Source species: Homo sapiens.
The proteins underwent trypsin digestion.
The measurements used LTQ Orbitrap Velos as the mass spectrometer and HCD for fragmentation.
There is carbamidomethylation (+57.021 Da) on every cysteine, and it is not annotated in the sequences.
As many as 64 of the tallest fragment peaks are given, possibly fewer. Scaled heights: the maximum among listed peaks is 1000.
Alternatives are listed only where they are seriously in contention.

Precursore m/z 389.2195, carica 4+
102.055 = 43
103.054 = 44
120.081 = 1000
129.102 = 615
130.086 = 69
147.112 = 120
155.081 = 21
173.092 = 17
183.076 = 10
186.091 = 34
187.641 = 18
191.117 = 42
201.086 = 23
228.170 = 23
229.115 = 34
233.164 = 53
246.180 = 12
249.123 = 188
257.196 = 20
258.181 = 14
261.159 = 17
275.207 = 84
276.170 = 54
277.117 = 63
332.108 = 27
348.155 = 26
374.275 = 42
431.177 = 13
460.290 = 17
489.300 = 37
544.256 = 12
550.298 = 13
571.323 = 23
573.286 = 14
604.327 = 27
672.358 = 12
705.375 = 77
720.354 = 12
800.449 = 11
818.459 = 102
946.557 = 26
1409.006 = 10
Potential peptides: {"IFEAFKLTDDVKK": 0.99}
Mods: none
Formula: C73H116N16O21
Matched intensity: 91%
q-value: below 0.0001
Measured neutral mass: 1552.849 Da
Residues the ladder does not order: I1-F2, E3-F5
Labelled peaks: Imm-E = 102.055 | Imm-F = 120.081 | y1-H2O = 129.102 | y1-NH3 = 130.086 | y1 = 147.112 | internal EA-CO = 173.092 | internal EA-H2O = 183.076 | y3^2 = 187.641 | internal EA = 201.086 | internal VK = 228.170 | a2 = 233.164 | internal FE-CO = 249.123 | y2-H2O = 257.196 | y2-NH3 = 258.181 | b2 = 261.159 | y2 = 275.207 | internal FK = 276.170 | internal FE = 277.117 | internal TDD = 332.108 | internal FEA = 348.155 | y3 = 374.275 | internal TDDV = 431.177 | internal AFKL = 460.290 | y4 = 489.300 | y5 = 604.327 | y6 = 705.375 | y7-H2O = 800.449 | y7 = 818.459 | y8 = 946.557